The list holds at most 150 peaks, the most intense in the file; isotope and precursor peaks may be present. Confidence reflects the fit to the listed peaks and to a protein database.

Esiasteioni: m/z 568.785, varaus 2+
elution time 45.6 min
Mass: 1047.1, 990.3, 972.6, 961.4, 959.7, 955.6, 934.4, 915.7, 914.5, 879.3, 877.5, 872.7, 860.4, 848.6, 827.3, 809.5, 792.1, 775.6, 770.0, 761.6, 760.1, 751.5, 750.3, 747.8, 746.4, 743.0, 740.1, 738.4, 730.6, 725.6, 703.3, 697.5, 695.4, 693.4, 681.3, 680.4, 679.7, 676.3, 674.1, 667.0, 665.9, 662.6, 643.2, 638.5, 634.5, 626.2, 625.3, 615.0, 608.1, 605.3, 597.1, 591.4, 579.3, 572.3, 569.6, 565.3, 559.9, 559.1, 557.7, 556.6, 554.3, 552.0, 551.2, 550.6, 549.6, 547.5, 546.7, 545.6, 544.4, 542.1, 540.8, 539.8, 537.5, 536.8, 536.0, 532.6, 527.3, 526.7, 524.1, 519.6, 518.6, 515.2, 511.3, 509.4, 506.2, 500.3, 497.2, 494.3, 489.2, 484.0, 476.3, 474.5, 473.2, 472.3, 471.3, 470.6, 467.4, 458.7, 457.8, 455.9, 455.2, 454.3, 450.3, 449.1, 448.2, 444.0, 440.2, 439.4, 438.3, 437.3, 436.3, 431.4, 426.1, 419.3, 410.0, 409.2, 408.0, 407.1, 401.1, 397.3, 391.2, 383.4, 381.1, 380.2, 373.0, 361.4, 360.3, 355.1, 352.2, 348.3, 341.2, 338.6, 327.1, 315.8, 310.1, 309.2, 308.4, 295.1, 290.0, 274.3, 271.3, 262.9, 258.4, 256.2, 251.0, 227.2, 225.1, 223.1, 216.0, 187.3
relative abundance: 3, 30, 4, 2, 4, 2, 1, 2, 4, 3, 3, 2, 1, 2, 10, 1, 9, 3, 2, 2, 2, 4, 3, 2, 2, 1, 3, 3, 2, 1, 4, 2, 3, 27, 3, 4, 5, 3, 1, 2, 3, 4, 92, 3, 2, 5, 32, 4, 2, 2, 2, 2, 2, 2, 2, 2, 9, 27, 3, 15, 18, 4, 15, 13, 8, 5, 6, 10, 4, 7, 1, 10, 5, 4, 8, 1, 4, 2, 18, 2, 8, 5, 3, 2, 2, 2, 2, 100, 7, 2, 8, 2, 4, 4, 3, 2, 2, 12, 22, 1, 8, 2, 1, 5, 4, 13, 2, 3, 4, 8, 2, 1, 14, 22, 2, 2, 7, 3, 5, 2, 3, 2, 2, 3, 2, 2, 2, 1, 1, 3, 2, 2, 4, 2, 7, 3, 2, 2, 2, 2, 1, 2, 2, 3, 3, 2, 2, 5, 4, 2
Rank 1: SLGSVQAPSYGA
ID confidence: very strong, 99%
Calculated monoisotopic mass: 1135.5510 Da; Explained intensity: 41%; Taxon: Homo sapiens
Fragment assignments:
y3	310.1
b4-H2O	327.1
b5-H2O	426.1
b5	444.0
y5	494.3
b6-H2O	554.3
parent-H2O++	559.9
b7-H2O	625.3
b7	643.2
y7	693.4
y8	792.1
b9	827.3
y9	879.3
b10	990.3

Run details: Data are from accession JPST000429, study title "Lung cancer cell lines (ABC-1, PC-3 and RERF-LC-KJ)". The material is from Homo sapiens. Recorded for this sample: strain: RERF-LC-KJ; material: cells; health: lung adenocarcinoma. Cleaved with trypsin. Which instrument and fragmentation? LTQ Orbitrap and CID. The fragment scans are low resolution (about ±0.5 m/z).